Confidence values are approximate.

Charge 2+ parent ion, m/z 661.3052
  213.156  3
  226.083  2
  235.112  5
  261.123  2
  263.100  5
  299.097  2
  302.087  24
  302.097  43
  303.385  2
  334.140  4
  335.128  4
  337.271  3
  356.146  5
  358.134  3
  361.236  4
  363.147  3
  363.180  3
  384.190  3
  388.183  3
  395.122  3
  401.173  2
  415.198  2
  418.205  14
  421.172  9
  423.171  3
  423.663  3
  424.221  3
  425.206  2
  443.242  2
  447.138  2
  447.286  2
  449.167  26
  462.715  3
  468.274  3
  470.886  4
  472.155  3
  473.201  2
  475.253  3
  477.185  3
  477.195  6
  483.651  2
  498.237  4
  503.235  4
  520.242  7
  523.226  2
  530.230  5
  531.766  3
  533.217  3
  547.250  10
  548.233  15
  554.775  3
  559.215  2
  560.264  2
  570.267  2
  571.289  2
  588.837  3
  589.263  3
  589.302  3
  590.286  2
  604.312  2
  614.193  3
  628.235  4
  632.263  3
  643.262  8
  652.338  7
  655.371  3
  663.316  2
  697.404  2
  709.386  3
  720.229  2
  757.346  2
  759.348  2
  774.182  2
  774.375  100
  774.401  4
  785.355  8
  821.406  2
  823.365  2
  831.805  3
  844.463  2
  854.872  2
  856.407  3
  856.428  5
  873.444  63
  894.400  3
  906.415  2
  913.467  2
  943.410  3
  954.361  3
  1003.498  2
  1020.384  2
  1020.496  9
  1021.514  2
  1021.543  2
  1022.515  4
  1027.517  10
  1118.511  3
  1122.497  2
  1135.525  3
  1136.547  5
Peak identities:
418.205 y3 +NER
547.250 y4 +E
774.375 y6 +LN
873.444 y7 +V
1020.496 y8 +F
1135.525 y9 +D
302.097 b3 +DAD
449.167 b4 +F
548.233 b5 +V
401.173 y3-NH3
856.407 y7-NH3
1003.498 y8-NH3
1118.511 y9-NH3
530.230 b5-H2O
757.346 b7-H2O
421.172 a4
520.242 a5
334.140 ADF internal
358.134 NEN internal
475.253 DFVL internal
Peptide call: DADFVLNENER - 0.50; DADFVINENER - 0.50

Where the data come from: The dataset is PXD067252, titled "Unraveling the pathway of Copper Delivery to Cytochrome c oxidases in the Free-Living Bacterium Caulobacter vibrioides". Sample source (organism): Caulobacter vibrioides NA1000. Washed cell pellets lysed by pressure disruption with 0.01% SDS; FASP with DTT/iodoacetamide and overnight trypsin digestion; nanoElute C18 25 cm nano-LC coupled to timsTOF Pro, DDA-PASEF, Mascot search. The peptides result from digestion with trypsin. The experiment used timsTOF Pro as its mass spectrometer.